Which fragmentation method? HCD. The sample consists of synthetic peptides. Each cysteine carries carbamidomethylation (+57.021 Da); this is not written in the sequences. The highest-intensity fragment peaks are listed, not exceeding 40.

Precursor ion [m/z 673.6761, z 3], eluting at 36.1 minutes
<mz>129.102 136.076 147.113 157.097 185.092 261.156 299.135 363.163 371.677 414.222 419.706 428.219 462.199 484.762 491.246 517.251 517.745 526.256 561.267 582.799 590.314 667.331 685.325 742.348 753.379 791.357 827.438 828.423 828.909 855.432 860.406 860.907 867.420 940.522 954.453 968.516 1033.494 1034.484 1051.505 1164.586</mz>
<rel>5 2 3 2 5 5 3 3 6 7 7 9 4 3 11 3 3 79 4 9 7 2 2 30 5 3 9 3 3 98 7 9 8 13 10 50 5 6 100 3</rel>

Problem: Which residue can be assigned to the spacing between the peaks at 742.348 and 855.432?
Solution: The residue matching the gap of 113.084 is leucine or isoleucine (L/I), residue mass 113.084.

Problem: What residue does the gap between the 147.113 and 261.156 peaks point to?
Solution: The spacing comes out at 114.043. That corresponds to asparagine (N), residue mass 114.043.

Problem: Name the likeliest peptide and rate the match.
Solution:
1) DRLGNEGLIPSNYVTENK: secure

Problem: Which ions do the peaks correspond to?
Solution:
| m/z | ion |
|---|---|
| 147.113 | y1 |
| 261.156 | y2 |
| 491.246 | y4 |
| 590.314 | y5 |
| 753.379 | y6 |
| 867.420 | y7 |
| 954.453 | y8 |
| 1051.505 | y9 |
| 526.256 | y9++ |
| 1164.586 | y10 |
| 582.799 | y10++ |
| 685.325 | b6 |
| 742.348 | b7 |
| 371.677 | b7++ |
| 855.432 | b8 |
| 428.219 | b8++ |
| 968.516 | b9 |
| 484.762 | b9++ |
| 129.102 | y1-H2O |
| 1033.494 | y9-H2O |
| 1034.484 | y9-NH3 |
| 517.251 | y9-H2O++ |
| 517.745 | y9-NH3++ |
| 363.163 | b7-NH3++ |
| 419.706 | b8-NH3++ |
| 827.438 | a8 |
| 940.522 | a9 |
| 157.097 | int. PS-CO |
| 185.092 | int. PS |
| 299.135 | int. PSN |
| 462.199 | int. PSNY |
| 561.267 | int. PSNYV |
| 136.076 | imm(Y) |

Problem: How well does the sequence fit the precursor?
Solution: The calculated value is m/z 673.6762, and the resulting error is -0.2 ppm.

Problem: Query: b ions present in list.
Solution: b6, b7, b8 and b9.